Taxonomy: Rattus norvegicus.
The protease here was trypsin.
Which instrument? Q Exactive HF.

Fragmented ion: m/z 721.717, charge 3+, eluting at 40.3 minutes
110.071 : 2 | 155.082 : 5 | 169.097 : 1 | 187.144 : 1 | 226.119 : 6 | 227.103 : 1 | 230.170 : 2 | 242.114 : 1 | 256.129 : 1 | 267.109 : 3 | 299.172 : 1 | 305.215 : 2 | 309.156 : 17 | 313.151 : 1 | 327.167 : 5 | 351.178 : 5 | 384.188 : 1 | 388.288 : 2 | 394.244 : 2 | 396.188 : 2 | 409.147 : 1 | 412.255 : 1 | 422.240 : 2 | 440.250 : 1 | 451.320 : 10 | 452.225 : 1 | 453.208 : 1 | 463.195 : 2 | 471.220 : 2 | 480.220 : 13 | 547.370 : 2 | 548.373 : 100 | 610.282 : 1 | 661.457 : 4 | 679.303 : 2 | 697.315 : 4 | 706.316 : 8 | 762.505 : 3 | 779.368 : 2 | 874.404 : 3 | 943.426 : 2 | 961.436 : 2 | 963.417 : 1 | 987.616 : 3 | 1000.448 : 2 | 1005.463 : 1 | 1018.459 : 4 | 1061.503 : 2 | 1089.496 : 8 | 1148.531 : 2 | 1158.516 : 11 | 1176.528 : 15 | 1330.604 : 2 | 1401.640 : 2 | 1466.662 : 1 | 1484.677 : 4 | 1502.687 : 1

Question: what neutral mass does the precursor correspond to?
Neutral mass = 3 × (m/z − 1.00728) = 2162.129 Da.

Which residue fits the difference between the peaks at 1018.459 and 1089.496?
The residue matching the gap of 71.037 is alanine (A), residue mass 71.037.

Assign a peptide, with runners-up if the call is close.
VNHEPEPASGASPGATIPK(tmtpro)
Confidence: firm
Next best: n/a

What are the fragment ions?
451.32: y1
548.37: y2
661.46: y3
762.51: y4
987.62: y7
351.18: b3
480.22: b4
706.32: b6
874.40: b8
961.44: b9
1018.46: b10
1089.50: b11
1176.53: b12
1330.60: b14
1401.64: b15
1502.69: b16
463.20: b4-NH3
943.43: b9-H2O
1000.45: b10-H2O
1158.52: b12-H2O
1484.68: b16-H2O
452.23: a4
1061.50: a11
1148.53: a12
155.08: internal PG
169.10: internal PA
226.12: internal PGA
227.10: internal EP
242.11: internal SPG
256.13: internal PAS
267.11: internal HE
313.15: internal PASG
327.17: internal PGAT
384.19: internal PASGA
440.25: internal PGATI
471.22: internal PASGAS
110.07: immonium H
305.22: tag ion

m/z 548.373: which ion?
m/z 548.373 is assigned as y2, that is, the last 2 residues (PK), charge 1+.